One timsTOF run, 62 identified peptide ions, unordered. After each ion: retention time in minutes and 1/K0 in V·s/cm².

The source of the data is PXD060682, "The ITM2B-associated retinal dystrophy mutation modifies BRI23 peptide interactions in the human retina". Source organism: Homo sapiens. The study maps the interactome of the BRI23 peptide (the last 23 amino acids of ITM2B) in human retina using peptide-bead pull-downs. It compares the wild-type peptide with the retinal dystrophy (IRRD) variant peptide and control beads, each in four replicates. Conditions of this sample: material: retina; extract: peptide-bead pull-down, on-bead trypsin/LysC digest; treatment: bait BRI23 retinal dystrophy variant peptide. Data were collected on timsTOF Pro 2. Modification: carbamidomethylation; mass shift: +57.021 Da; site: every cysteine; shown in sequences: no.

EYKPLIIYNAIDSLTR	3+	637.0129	41.4	0.877
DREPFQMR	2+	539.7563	14.4	0.879
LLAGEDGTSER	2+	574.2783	9.5	0.894
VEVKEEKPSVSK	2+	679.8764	6.8	0.957
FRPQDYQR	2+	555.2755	10.5	0.900
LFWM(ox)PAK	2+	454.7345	33.0	0.772
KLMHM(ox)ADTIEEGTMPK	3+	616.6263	19.7	0.883
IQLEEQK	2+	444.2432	10.6	0.796
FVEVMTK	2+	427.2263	15.5	0.788
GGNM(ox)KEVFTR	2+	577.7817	12.7	0.916
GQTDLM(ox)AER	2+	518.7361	12.3	0.849
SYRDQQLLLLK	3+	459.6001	26.4	0.797
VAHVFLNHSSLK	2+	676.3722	13.7	1.011
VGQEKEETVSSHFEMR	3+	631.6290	14.4	0.930
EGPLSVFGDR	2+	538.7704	41.7	0.845
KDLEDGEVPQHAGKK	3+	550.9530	6.5	0.826
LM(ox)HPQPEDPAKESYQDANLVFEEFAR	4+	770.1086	37.6	0.902
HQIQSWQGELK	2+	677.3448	16.6	0.986
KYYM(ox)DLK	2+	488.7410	9.1	0.840
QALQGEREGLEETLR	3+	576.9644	18.8	0.848
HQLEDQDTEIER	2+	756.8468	9.9	1.034
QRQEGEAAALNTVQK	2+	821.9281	11.1	1.059
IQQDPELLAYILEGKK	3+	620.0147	40.4	0.919
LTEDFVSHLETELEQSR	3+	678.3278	40.1	0.936
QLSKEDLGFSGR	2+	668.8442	16.6	0.976
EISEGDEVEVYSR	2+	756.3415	18.2	0.994
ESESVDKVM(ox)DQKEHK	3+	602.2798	8.6	0.840
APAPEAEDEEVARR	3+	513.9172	9.7	0.801
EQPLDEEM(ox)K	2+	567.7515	13.1	0.883
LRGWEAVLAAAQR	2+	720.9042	34.0	1.026
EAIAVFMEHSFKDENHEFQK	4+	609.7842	31.1	0.868
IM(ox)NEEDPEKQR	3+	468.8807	7.8	0.768
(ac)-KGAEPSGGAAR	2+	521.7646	7.3	0.839
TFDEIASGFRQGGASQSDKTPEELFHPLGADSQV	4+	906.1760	35.7	1.108
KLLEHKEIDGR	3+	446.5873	6.9	0.757
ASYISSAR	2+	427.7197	9.0	0.805
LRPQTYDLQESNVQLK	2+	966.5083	21.4	1.173
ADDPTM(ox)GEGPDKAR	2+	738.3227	8.2	0.974
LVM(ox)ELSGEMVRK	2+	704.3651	24.7	1.028
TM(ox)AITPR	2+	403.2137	7.5	0.773
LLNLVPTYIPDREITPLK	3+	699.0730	37.9	0.941
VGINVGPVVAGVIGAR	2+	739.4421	38.6	1.023
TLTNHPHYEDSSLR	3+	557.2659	9.9	0.866
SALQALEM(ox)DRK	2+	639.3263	20.2	0.971
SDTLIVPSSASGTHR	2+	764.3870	15.7	1.092
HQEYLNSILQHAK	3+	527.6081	23.2	0.835
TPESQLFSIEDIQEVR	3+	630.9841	37.5	0.900
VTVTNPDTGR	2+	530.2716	8.8	0.839
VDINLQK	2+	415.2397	14.9	0.758
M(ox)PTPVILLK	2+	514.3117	40.6	0.833
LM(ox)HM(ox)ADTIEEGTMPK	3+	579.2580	23.3	0.863
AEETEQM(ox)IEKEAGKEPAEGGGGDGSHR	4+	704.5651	14.7	0.942
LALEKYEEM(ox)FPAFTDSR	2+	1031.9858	38.6	1.225
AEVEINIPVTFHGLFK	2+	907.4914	41.0	1.183
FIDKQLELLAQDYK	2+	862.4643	34.9	1.124
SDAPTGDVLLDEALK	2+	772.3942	34.4	1.021
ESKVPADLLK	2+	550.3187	18.2	0.945
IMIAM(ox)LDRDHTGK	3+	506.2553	22.5	0.791
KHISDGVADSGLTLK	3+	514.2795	15.5	0.829
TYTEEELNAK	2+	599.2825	11.7	0.932
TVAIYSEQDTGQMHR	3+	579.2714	14.9	0.867
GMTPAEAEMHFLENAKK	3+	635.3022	30.5	0.888